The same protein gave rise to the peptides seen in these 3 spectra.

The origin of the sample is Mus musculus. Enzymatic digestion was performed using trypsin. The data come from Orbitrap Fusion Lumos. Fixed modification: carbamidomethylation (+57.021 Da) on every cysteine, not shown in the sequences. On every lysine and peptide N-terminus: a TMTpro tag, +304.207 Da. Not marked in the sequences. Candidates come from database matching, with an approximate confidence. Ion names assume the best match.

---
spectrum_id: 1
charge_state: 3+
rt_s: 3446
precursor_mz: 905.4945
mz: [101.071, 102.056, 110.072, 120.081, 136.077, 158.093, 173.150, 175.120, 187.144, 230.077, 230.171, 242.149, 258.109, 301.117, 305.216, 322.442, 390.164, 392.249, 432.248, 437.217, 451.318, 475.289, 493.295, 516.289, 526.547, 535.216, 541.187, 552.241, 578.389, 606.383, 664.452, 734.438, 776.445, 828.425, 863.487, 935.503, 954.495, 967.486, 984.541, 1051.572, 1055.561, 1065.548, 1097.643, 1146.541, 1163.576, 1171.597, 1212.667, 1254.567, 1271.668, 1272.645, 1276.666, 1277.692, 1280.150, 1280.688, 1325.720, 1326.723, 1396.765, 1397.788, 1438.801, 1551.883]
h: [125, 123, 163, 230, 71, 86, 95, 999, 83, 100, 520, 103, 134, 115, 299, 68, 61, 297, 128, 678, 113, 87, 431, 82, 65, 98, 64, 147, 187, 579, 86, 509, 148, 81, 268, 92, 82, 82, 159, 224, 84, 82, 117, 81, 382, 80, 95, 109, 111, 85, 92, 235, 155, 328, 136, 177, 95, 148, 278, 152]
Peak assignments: 175.12 y1 | 437.22 y3 | 552.24 y4 | 984.54 y5 | 1097.64 y6 | 1325.72 y8 | 1438.80 y9 | 1551.88 y10 | 776.45 y10++ | 392.25 b1 | 493.30 b2 | 606.38 b3 | 734.44 b4 | 863.49 b5 | 1163.58 b8 | 1276.67 b9 | 158.09 y1-NH3 | 535.22 y4-NH3 | 475.29 b2-H2O | 1146.54 b8-NH3 | 578.39 a3 | 230.08 internal-ND | 242.15 internal-LQ | 258.11 internal-QE | 301.12 internal-AND | 101.07 imm Q | 102.06 imm E | 120.08 imm F | 305.22 cleaved tag | 1326.72 y8 isotope
Proposed sequence: STLQEANDILNNLKDFDR, probability 99%

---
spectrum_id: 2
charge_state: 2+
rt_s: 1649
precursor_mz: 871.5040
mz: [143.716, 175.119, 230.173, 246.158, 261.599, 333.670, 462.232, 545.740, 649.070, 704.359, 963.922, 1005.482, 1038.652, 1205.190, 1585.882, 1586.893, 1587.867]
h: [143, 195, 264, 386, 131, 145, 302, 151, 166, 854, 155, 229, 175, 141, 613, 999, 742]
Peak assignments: 175.12 y1 | 246.16 y2 | 462.23 y4 | 704.36 y6 | 1005.48 y9 | 1038.65 b4
Proposed sequence: KVSDLESEAR, probability 99%

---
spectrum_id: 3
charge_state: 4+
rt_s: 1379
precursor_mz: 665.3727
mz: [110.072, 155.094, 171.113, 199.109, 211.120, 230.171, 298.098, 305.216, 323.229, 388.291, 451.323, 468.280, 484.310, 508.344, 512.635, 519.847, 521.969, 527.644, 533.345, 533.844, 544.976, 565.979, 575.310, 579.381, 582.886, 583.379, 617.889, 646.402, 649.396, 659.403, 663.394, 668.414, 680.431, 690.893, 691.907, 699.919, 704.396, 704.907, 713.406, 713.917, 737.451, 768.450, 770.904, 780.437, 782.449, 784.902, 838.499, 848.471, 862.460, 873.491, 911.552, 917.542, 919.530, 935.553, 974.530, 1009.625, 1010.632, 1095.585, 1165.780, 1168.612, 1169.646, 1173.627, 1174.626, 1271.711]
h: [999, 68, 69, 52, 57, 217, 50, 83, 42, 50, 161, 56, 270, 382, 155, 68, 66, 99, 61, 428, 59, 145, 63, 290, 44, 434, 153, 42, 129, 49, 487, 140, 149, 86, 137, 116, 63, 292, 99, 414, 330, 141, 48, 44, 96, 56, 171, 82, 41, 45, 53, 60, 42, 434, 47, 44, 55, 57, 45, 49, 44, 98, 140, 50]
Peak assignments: 451.32 y1 | 508.34 y2 | 579.38 y3 | 680.43 y4 | 737.45 y5 | 838.50 y6 | 935.55 y7 | 468.28 y7++ | 1095.59 y8 | 484.31 b3++ | 533.84 b4++ | 583.38 b5++ | 663.39 b6++ | 713.92 b7++ | 782.45 b8++ | 521.97 b8+++ | 862.46 b9++ | 575.31 b9+++ | 917.54 y7-H2O | 704.91 b7-H2O++ | 171.11 internal-PT-CO | 199.11 internal-PT | 298.10 internal-HC | 110.07 imm H | 305.22 cleaved tag
Proposed sequence: TKEVVCTHCPTGTAGK, probability 98%

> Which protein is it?
Laminin subunit gamma-1 (Lamc1, P02468).